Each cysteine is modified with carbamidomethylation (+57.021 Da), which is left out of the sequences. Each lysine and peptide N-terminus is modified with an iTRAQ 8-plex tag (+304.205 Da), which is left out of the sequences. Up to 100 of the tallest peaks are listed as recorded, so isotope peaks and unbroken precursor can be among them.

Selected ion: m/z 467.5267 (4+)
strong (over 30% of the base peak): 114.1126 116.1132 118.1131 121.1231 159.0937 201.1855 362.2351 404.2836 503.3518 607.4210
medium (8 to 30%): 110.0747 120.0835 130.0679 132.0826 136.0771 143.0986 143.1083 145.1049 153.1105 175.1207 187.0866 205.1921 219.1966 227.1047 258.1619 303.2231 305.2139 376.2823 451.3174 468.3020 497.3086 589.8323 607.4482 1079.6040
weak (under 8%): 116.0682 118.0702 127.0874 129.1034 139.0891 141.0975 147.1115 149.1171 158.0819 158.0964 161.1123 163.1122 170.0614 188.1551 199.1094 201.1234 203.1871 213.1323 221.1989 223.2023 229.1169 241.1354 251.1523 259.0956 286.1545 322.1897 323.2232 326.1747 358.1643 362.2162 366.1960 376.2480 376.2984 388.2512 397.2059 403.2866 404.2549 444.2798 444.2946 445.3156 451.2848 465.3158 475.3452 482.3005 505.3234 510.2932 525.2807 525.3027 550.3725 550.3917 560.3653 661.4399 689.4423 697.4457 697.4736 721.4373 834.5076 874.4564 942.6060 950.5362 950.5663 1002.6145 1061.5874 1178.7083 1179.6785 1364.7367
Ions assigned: 175.1207 [y1+ +R], 607.4210 [y2+ +K], 950.5663 [y5+ +EVD], 1079.6040 [y6+ +E], 589.8323 [y7++ +V], 1364.7367 [y8+ +W], 404.2836 [b1+ +V], 503.3518 [b2+ +V], 689.4423 [b3+ +W], 1061.5874 [y6-H2O+], 376.2823 [a1+], 475.3452 [a2+], 661.4399 [a3+], 358.1643 [internal VEE], 159.0937 [immonium W], 305.2139 [cleaved tag], 114.1126 [reporter ion], 116.1132 [reporter ion], 118.1131 [reporter ion]
Best hit: VVWVEEVDKR (secure, 99%)
Chemical formula: C71[13C]14H139N21[15N]2O23 | Monoisotopic mass: 1866.0825 Da | Mass error: -2.5 ppm | Intensity explained: 44% | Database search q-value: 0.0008 | Protein's organism: Felis catus | Precursor neutral mass: 1866.078 Da | Order not shown by the fragments: E6-D8

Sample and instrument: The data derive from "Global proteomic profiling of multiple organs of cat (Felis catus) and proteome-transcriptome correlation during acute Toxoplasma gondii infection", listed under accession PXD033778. The sample was obtained from Felis catus. Experimental condition: time: 7 days post-infection. Digestion enzyme: trypsin. These spectra were measured on TripleTOF 5600.